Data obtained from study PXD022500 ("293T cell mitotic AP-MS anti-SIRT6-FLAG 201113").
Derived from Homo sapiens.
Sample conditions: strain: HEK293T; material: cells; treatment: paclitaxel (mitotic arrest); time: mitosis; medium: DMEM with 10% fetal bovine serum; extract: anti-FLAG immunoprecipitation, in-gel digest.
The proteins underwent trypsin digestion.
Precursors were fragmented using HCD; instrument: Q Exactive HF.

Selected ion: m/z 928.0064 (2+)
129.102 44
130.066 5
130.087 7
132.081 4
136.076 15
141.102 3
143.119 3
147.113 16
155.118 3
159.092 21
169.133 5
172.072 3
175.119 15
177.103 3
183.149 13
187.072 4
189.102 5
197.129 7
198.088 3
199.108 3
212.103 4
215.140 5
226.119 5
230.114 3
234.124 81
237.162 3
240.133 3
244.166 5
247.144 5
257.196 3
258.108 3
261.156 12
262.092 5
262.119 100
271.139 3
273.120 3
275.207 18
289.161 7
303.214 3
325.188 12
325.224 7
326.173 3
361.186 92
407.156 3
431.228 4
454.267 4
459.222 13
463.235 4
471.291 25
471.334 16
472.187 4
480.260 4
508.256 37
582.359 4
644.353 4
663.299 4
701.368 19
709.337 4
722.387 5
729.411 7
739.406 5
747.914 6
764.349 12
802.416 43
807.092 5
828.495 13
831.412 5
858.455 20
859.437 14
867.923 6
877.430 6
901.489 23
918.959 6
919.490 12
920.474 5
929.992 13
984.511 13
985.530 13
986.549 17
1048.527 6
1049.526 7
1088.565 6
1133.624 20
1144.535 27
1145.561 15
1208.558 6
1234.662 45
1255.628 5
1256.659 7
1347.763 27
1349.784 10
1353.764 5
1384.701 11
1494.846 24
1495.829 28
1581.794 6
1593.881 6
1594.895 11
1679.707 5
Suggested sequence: [Carbamidomethyl]-GFVFITFKEEEPVKK (fair)
Neutral mass: 1853.998 Da
Explained peaks:
* 262.12 = b2+
* 361.19 = b3+
* 234.12 = a2+
* 1234.66 = y10+
* 129.10 = y1-H2O+
* 508.26 = b4+
* 1347.76 = y11+
* 1494.85 = y12+
* 858.46 = y7+
* 1133.62 = y9+
* 275.21 = y2+
* 986.55 = y8+
* 471.33 = y4+
* 147.11 = y1+
* 919.49 = precursor-NH3++
* 1594.90 = y13+ iso1
* 1384.70 = b11+
* 197.13 = internal-PV
* 130.09 = y1-NH3+
* 325.22 = internal-PVK
* 729.41 = y6+
* 1593.88 = y13+
* 747.91 = y12++
* 169.13 = internal-PV-CO
* 1255.63 = b10+
* 215.14 = internal-IT
* 247.14 = internal-FV
* 739.41 = y12-NH3++
* 722.39 = b6+
* 480.26 = a4+
* 454.27 = internal-EPVK
* 582.36 = y5-H2O+
* 257.20 = y2-H2O+
* 326.17 = internal-EPV